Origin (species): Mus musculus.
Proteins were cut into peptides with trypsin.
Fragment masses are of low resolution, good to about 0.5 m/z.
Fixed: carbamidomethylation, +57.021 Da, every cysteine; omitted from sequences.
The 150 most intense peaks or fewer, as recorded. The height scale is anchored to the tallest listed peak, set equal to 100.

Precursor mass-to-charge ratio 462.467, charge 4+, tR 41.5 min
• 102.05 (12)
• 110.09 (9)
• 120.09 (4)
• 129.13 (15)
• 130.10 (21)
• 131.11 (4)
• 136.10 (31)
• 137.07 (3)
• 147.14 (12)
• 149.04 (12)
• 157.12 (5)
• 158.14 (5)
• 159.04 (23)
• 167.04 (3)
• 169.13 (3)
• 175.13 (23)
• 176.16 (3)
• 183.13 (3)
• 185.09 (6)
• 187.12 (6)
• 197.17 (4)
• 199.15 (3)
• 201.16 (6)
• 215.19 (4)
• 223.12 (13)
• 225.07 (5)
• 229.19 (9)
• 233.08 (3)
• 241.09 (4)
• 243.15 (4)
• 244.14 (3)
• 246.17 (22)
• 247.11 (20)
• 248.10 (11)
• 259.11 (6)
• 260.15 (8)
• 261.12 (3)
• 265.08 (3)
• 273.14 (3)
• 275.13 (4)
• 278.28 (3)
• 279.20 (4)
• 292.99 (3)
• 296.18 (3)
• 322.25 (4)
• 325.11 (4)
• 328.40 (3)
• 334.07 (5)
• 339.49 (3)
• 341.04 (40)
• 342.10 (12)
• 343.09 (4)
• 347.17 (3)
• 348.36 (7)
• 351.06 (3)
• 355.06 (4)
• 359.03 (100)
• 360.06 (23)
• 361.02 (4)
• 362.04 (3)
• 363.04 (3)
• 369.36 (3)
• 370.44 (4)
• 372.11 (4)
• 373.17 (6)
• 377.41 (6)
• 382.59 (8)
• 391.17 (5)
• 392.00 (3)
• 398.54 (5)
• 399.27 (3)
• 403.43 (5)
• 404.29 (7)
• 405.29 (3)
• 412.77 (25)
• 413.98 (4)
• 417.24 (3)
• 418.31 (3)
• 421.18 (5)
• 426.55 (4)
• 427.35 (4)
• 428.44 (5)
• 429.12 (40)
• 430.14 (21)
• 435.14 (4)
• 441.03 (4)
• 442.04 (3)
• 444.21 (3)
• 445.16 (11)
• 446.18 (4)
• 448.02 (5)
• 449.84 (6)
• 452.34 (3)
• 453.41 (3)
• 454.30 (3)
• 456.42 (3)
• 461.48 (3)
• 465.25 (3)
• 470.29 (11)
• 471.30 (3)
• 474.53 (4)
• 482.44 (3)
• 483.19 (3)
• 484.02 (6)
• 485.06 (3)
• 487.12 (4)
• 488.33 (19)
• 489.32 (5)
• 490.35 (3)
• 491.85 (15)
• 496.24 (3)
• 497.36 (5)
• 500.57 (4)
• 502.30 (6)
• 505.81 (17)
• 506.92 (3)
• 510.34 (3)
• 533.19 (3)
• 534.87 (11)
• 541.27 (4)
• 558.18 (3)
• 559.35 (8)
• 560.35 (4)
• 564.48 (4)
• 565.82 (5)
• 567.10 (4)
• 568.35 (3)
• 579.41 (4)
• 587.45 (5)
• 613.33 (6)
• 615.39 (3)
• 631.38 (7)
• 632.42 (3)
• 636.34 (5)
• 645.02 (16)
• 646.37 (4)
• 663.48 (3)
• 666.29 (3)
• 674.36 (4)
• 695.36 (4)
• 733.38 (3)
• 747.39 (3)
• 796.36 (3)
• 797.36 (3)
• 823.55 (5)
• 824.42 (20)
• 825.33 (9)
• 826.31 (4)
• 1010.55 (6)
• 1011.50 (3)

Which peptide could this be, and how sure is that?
{"ASHRDQEWYDAEIAR": "secure"}

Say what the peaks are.
110.09 [imm. H] | 136.10 [imm. Y] | 149.04 [b_3++] | 175.13 [y_1] | 229.19 [y_2-NH3] | 246.17 [y_2] | 296.18 [b_3] | 412.77 [b_7++] | 452.34 [b_4] | 470.29 [y_4-H2O] | 488.33 [y_4] | 489.32 [y_4 M+1] | 505.81 [b_8++] | 534.87 [b_13+++] | 559.35 [y_5] | 645.02 [b_10++] | 674.36 [y_6] | 695.36 [b_6] | 824.42 [b_7] | 825.33 [b_7 M+1] | 1010.55 [b_8] | 1011.50 [b_8 M+1]

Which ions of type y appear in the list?
y1, y2, y4, y5 and y6.

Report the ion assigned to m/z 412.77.
The peak at m/z 412.77 is assigned to b_7++, which represents the first 7 residues (ASHRDQE), charge 2+.

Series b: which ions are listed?
b3, b4, b6, b7, b8, b10 and b13.